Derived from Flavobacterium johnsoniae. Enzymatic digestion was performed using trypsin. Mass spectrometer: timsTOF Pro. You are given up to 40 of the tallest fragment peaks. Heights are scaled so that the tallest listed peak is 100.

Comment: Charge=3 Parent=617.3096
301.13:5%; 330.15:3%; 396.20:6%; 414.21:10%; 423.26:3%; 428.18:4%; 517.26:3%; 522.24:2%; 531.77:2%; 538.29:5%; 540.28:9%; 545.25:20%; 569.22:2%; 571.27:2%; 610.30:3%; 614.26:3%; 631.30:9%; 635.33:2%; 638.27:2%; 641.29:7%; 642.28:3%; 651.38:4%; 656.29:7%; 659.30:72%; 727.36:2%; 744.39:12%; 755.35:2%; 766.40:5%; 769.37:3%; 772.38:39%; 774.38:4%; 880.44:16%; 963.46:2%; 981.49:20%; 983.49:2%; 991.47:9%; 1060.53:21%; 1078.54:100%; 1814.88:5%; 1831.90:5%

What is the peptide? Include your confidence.
HYLMNIPTNDIDLYK - firm

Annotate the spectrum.
301.13 is b2, 330.15 is b5^2, 396.20 is b3-H2O, 414.21 is b3, 423.26 is y3, 428.18 is int. PTND, 517.26 is a4, 538.29 is y4, 545.25 is b4, 631.30 is a5, 641.29 is b5-H2O, 642.28 is b5-NH3, 651.38 is y5, 656.29 is int. PTNDID, 659.30 is b5, 744.39 is a6, 755.35 is b6-NH3, 766.40 is y6, 772.38 is b6, 880.44 is y7, 981.49 is y8, 1060.53 is y9-H2O, 1078.54 is y9

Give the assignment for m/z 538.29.
m/z 538.29 is y4: the last 4 residues (DLYK), charge 1+.

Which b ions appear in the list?
b2, b3, b4, b5 and b6.